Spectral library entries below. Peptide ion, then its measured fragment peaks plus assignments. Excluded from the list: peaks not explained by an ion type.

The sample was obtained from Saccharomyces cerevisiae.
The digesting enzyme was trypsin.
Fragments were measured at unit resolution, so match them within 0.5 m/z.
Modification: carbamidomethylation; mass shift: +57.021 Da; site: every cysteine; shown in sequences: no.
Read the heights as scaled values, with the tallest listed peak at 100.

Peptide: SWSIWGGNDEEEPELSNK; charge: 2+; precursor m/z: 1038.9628
- 1603.8: 5 <y14>
- 1114.5: 4 <b10-H2O>
- 902.4: 16 <y16^2>
- 858.9: 7 <y15^2>
- 817.4: 7 <y7 M+1>
- 816.5: 12 <y7>
- 802.4: 45 <y14^2>
- 746.4: 7 <a7>
- 718.4: 4 <b6 M+1>
- 717.4: 19 <b6>
- 699.4: 15 <b6-H2O>
- 688.4: 5 <y6 M+1>
- 687.4: 100 <y6>
- 669.4: 7 <y6-H2O>
- 661.4: 14 <b5 M+1>
- 660.4: 46 <b5>
- 642.3: 10 <b5-H2O>
- 632.4: 22 <a5>
- 590.3: 8 <y5>
- 474.3: 19 <b4>
- 461.3: 20 <y4>
- 457.3: 16 <b4-H2O M+1>
- 456.3: 81 <b4-H2O>
- 446.3: 16 <a4>
- 444.3: 9 <y4-NH3>
- 361.2: 30 <b3>
- 348.2: 16 <y3>
- 343.2: 36 <b3-H2O>
- 274.2: 22 <b2>
- 261.2: 13 <y2>
Reliability: 99%

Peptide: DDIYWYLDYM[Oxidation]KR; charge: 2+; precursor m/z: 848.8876
- 1004.5: 11 <y7>
- 856.4: 10 <b6>
- 841.5: 28 <y6>
- 839.9: 18 <precursor-H2O^2>
- 791.4: 6 <y11^2>
- 733.9: 19 <y10^2>
- 729.4: 18 <y5 M+1>
- 728.4: 54 <y5>
- 694.3: 31 <b5 M+1>
- 693.3: 78 <b5>
- 677.4: 33 <y9^2>
- 665.4: 25 <a5>
- 613.3: 63 <y4>
- 595.8: 23 <y8^2>
- 507.3: 100 <b4>
- 502.8: 9 <y7^2>
- 479.2: 18 <a4>
- 450.3: 15 <y3>
- 344.2: 44 <b3>
Reliability: 99%